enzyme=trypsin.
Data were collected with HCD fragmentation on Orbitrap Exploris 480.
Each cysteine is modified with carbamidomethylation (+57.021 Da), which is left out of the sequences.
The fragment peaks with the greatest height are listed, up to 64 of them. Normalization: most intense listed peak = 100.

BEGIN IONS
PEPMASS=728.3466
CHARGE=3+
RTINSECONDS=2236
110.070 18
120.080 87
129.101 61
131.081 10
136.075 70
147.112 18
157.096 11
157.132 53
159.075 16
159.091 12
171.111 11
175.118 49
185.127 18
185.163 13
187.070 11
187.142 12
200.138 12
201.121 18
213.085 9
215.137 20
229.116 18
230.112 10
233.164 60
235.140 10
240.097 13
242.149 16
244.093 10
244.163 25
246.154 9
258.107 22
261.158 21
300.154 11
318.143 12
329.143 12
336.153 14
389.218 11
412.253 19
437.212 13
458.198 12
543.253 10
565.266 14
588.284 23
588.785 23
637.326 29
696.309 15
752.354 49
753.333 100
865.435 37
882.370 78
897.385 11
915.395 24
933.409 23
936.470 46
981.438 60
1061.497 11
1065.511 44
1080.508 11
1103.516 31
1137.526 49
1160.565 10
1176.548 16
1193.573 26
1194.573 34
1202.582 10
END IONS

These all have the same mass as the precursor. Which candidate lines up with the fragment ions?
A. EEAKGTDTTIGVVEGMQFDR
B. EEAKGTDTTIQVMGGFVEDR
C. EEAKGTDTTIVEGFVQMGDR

It's A: EEAKGTDTTIGVVEGMQFDR.

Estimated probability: 99%
Annotated peaks:
120.080 → imm(F)
175.118 → y1
437.212 → y3
458.198 → b9-H2O²⁺
543.253 → b11-H2O²⁺
565.266 → y4
696.309 → y5
753.333 → y6
882.370 → y7
915.395 → b9-H2O
933.409 → b9
981.438 → y8
1080.508 → y9
1103.516 → b11
1137.526 → y10
1202.582 → b12